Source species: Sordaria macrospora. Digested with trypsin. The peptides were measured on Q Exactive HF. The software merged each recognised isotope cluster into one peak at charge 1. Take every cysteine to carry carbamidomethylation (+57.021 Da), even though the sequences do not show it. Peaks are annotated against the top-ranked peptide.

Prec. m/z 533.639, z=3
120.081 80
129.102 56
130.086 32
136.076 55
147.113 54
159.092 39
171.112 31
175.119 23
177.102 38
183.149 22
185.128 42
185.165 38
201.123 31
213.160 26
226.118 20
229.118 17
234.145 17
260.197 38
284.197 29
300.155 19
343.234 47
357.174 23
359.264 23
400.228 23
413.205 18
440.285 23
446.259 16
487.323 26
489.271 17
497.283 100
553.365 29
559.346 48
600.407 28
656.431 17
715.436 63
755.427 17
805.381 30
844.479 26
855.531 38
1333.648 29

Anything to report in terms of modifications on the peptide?
No, none to report.

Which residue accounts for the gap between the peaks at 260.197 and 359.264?
Observed 99.067, residue mass 99.068, matched to valine (V).

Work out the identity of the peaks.
715.436 y(6), 129.102 y(1)-H2O, 147.113 y(1), 343.234 b(3), 260.197 y(2), 130.086 y(1)-NH3, 553.365 b(5), 600.407 y(5), 844.479 y(7), 487.323 y(4), 357.174 DIQ internal, 440.285 b(4), 359.264 y(3), 413.205 PLSD internal, 755.427 b(7)

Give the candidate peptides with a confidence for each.
KITPLSDEDIQVLK
Reliability: confident

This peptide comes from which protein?
26S proteasome regulatory subunit 7 homolog (SMACR_00604, A0A8S8ZNW1), residues 25 to 38.

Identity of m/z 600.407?
Ion y(5) is the peak at m/z 600.407: the last 5 residues (IQVLK), charge 1+.

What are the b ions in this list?
b3, b4, b5 and b7.